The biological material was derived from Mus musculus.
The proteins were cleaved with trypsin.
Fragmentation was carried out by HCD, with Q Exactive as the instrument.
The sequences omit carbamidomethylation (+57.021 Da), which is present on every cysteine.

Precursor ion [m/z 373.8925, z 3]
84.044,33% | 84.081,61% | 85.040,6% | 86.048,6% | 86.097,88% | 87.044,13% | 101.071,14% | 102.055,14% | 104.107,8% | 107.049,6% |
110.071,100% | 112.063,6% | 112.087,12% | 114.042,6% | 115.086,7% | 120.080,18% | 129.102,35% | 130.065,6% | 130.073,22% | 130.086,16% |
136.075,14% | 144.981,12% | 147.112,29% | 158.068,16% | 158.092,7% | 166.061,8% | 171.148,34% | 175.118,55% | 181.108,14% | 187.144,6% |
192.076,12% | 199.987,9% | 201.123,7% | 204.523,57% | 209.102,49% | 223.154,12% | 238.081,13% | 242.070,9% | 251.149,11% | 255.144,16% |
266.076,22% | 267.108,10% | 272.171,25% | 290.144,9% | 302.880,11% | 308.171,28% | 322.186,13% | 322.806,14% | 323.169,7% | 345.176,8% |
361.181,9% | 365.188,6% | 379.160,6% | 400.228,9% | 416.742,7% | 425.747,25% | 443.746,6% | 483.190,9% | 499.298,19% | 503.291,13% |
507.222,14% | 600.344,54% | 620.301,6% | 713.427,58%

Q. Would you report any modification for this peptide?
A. No, none to report.

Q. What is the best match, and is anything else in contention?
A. VVAHLTVQPR, probability 0.99

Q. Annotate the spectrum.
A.
110.071 Imm-H
86.097 Imm-L/I
713.427 y6
175.118 y1
600.344 y5
171.148 a2
84.044 Imm-Q-NH3
308.171 int(VAH)
425.747 y7^2
272.171 y2
499.298 y4
255.144 y2-NH3
101.071 Imm-Q
322.186 int(AHL)
112.087 Imm-R-NH3
400.228 y3
416.742 y7-H2O^2
158.092 y1-NH3

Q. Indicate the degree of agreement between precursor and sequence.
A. Calculation gives m/z 373.8926, hence an error of -0.3 ppm.

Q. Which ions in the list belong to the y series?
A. y1, y2, y3, y4, y5, y6 and y7.